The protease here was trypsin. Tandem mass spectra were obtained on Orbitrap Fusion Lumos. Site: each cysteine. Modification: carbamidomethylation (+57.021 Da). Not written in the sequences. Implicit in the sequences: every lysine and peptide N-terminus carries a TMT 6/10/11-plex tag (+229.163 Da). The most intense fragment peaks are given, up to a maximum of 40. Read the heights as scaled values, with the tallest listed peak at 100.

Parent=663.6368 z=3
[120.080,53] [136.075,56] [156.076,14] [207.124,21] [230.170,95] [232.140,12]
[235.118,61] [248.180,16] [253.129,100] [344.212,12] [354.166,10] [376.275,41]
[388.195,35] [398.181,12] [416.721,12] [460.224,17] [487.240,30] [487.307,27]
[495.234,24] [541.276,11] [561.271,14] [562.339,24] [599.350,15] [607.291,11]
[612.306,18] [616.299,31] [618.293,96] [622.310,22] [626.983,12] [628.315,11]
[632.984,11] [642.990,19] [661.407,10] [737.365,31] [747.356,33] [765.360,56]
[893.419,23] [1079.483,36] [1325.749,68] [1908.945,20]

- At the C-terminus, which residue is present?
  Histidine, H.

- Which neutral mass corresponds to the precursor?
  1987.889 Da [(m/z − 1.00728) × 3].

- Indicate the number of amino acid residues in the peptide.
  The peptide is 15 residues long.

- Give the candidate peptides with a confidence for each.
  DDTGFQEGYPYPHPH (99%)

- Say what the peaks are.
  y1 156.076 | y2 253.129 | y4 487.240 | y6 747.356 | b2 460.224 | b3 561.271 | b4 618.293 | b5 765.360 | b6 893.419 | b8 1079.483 | y2-18 235.118 | a5 737.365 | int(YPH) 398.181 | int(PYPH) 495.234 | Imm-F 120.080 | Imm-Y 136.075 | cleaved tag 230.170

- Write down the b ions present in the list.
  b2, b3, b4, b5, b6 and b8.

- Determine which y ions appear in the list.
  y1, y2, y4 and y6.

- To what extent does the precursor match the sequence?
  Expected m/z 663.6374; deviation -0.9 ppm.